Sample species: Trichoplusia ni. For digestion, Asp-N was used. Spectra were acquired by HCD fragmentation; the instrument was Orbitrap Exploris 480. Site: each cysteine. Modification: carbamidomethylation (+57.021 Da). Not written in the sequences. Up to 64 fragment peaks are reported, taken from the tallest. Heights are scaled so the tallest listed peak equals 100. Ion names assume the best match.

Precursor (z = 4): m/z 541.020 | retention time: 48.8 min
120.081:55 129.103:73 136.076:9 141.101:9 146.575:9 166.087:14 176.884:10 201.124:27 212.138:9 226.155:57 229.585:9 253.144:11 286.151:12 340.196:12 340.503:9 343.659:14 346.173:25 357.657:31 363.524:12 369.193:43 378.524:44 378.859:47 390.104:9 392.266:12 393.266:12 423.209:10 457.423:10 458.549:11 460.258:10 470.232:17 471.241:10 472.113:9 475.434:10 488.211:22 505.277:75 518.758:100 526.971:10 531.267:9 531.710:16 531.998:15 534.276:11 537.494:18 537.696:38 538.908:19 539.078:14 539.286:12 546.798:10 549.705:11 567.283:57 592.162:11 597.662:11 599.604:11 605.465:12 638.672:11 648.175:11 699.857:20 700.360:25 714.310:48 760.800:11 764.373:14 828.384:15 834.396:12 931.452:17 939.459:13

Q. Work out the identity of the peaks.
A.
166.087  y1 +F
505.277  y4 +PKN
253.144  y4++
834.396  y7 +AEE
931.452  y8 +P
488.211  b4
714.310  b6 +PE
357.657  b6++
939.459  b8 +PK
470.232  b8++
518.758  b9++ +P
346.173  b9+++
567.283  b10++ +P
378.524  b10+++
699.857  b13++ +PPA
764.373  b14++ +E
226.155  internal PK
286.151  internal RE
340.196  internal PKN
460.258  internal PPPPA
120.081  immonium F
378.859  b10+++ M+1
700.360  b13++ M+1

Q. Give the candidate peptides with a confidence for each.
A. DSREPEPKPPPPAEEPKNF (0.99)

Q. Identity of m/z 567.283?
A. That peak, m/z 567.283, is b10++: the first 10 residues (DSREPEPKPP), charge 2+.

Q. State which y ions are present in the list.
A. y1, y4, y7 and y8.

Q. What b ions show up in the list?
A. b4, b6, b8, b9, b10, b13 and b14.